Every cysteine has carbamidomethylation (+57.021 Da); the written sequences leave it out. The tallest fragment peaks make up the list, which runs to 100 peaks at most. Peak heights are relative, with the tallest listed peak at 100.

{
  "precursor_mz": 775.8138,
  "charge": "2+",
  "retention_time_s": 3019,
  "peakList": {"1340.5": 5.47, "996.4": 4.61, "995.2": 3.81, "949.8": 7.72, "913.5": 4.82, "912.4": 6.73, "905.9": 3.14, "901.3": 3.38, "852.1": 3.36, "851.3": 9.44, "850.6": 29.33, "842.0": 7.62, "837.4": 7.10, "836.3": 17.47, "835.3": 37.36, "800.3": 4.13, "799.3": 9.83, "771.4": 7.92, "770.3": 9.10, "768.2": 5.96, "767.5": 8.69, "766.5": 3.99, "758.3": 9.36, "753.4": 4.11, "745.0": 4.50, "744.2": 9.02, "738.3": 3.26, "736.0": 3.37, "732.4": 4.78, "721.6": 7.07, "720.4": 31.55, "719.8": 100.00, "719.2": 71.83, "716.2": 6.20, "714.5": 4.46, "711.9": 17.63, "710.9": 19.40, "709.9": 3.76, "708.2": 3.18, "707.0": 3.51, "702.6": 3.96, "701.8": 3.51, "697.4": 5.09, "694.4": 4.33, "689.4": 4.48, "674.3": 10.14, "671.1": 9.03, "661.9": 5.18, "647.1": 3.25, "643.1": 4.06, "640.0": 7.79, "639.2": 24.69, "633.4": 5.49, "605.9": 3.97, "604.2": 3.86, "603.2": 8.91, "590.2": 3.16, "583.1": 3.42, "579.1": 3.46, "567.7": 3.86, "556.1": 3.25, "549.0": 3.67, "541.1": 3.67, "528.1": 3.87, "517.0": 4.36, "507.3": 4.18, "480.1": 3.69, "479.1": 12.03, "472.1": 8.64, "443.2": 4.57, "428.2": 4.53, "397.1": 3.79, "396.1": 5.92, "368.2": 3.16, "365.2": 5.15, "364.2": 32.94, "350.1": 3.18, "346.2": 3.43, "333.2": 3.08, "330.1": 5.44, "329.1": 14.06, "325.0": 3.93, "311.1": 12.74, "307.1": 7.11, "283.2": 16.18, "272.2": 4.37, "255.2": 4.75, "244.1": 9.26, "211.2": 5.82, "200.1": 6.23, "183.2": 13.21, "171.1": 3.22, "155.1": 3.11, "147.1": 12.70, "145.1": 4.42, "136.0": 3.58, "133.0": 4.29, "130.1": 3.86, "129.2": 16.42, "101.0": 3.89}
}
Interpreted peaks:
m/z 147.1: y(1)
m/z 307.1: y(2)
m/z 364.2: y(3)
m/z 479.1: y(4)
m/z 639.2: y(5)
m/z 738.3: y(6)
m/z 835.3: y(7)
m/z 1340.5: y(11)
m/z 671.1: y(11)++
m/z 719.2: y(12)++
m/z 211.2: b(2)
m/z 396.1: b(4)
m/z 556.1: b(5)
m/z 716.2: b(6)
m/z 912.4: b(8)
m/z 346.2: y(3)-H2O
m/z 183.2: a(2)
m/z 368.2: a(4)
m/z 528.1: a(5)
m/z 365.2: y(3) M+1
m/z 480.1: y(4) M+1
m/z 640.0: y(5) M+1
m/z 836.3: y(7) M+1
m/z 913.5: b(8) M+1
Peptide candidates: {"IPGQCCPVCDGCK": 0.99}
Mods: only the fixed ones
Calculated mass: 1549.6146 Da
Precursor error: -1.0 ppm
Share of listed intensity explained: 34%
Bond coverage: 11 of 12
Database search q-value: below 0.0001

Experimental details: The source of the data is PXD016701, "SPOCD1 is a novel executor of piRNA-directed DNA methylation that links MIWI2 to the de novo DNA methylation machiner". This one is from Mus musculus. The sample: material: foetal testis; time: embryonic day 16.5; genotype: wild type; treatment: benzonase; extract: anti-HA immunoprecipitation. Digested with trypsin. Note that the data were acquired on Orbitrap Fusion Lumos with HCD fragmentation. Fragments were measured at unit resolution, so match them within 0.5 m/z.